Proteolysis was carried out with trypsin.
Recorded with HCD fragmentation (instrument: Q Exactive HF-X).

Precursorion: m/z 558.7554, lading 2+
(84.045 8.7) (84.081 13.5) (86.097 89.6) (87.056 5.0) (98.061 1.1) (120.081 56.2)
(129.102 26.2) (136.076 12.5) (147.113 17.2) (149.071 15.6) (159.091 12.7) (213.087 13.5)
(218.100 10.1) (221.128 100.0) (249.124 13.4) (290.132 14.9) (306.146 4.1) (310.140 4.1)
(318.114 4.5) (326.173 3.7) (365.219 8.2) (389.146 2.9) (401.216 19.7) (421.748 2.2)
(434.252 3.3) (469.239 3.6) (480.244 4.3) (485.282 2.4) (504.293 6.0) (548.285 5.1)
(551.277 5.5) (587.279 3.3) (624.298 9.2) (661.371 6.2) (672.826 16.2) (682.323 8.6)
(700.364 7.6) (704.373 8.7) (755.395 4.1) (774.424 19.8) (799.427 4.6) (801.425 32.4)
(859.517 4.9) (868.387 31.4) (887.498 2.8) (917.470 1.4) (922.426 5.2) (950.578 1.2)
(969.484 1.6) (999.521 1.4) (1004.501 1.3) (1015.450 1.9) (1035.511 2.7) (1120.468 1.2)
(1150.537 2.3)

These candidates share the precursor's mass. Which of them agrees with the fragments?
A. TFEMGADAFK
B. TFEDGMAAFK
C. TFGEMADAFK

TFGEMADAFK, candidate C. Tally of matched b and y ions: 7 for A, 5 for B and 9 for C.

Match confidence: 99%
Annotation: imm E-H2O = 84.045, imm K-NH3 = 84.081, imm F = 120.081, y1-H2O = 129.102, y1 = 147.113, a2 = 221.128, b2 = 249.124, b3 = 306.146, int(GEM) = 318.114, y3 = 365.219, int(GEMA) = 389.146, y4 = 480.244, y5 = 551.277, y6 = 682.323, y8 = 868.387, y9 = 1015.450
Probable second peptide in the scan: SRLFVGNLPPDITEEEMRK, 4+, precursor 558.54. Ions: y3 = 434.252, b4 = 504.293, b7 = 774.424, y7 = 922.426, y8 = 1035.511, y9 = 1150.537